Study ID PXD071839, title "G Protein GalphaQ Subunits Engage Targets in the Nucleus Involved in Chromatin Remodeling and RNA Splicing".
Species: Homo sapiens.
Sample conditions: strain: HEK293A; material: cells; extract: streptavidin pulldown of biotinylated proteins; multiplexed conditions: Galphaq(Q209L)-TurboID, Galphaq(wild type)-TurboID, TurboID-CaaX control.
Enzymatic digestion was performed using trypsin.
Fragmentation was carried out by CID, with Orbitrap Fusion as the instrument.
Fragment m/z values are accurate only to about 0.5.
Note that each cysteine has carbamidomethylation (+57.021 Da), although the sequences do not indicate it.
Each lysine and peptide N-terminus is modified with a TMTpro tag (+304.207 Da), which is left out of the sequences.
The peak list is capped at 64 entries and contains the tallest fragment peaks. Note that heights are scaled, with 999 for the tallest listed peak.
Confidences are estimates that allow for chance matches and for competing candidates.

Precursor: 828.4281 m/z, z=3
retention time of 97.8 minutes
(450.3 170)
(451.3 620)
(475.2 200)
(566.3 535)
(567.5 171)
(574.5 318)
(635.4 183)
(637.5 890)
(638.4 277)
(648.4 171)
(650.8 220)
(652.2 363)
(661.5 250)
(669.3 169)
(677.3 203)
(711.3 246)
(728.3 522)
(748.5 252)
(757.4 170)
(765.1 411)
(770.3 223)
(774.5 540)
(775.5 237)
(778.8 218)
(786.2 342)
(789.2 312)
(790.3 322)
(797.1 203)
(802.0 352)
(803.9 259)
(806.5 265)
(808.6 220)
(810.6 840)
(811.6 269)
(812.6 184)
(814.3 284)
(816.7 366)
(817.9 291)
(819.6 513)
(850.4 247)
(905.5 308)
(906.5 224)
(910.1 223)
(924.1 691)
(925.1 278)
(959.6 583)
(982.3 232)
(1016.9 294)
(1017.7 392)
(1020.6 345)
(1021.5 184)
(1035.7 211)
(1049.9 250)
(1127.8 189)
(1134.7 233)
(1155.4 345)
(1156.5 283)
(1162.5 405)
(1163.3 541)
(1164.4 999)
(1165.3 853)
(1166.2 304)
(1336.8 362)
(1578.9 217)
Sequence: VETSEGLNSDLEMHADK [very high]
PTMs: only the fixed ones
Molecular formula: C92[13C]14H173N23[15N]4O38S
Precursor error: +4.8 ppm
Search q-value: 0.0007
Protein match: Centromere protein F (CENPF, P49454)
Protein positions: 1860-1876
Measured neutral mass: 2482.262 Da
Labelled peaks:
451.3 → y1
566.3 → y2
567.5 → y2 M+1
574.5 → y7++
637.5 → y3
638.4 → y3 M+1
669.3 → b10++
757.4 → y4-NH3
774.5 → y4
775.5 → y4 M+1
789.2 → y11++
790.3 → b12++
808.6 → y12-H2O++
850.4 → b5
905.5 → y5
906.5 → y5 M+1
924.1 → b14++
959.6 → b15++
1016.9 → b16++
1020.6 → b7
1021.5 → b7 M+1
1134.7 → b8
1336.8 → b10
1578.9 → b12